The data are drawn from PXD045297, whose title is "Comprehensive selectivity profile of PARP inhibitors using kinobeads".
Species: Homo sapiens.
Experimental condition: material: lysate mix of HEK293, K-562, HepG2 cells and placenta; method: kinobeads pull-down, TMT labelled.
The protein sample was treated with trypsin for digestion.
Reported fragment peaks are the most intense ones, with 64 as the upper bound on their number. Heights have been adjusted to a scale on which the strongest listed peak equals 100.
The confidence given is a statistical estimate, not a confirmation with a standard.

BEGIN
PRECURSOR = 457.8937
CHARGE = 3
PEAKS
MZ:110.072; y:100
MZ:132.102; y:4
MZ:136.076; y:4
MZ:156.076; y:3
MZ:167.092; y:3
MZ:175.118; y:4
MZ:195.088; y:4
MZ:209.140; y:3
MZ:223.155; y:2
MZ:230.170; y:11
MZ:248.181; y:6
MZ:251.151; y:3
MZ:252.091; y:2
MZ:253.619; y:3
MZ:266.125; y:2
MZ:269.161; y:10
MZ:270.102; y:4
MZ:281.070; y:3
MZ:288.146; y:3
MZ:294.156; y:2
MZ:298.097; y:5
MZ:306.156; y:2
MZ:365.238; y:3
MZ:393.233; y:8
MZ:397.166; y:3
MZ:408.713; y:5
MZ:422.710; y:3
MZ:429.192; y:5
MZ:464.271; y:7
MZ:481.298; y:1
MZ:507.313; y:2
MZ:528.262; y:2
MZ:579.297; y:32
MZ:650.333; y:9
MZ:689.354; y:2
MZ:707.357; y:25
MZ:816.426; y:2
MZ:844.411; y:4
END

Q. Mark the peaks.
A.
132.102: y1
269.161: y2
429.192: y3
528.262: y4
393.233: b1
464.271: b2
579.297: b3
650.333: b4
707.357: b5
844.411: b6
422.710: b6²⁺
251.151: y2-H2O
365.238: a1
167.092: int. GH-CO
195.088: int. GH
266.125: int. AGH
270.102: int. C(+57.02)H-CO
294.156: int. GHV
298.097: int. C(+57.02)H
397.166: int. HVC(+57.02)
110.072: imm(H)
136.076: imm(Y)
230.170: tag ion

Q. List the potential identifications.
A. (+229.16)-YADAGHVC(+57.02)HL [0.99]

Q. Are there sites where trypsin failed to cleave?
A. No missed sites.

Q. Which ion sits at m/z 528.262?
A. The ion y4 accounts for m/z 528.262: the last 4 residues (VCHL), charge 1+.

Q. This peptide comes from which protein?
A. Epidermal growth factor receptor (EGFR, P00533), residues 610 to 619.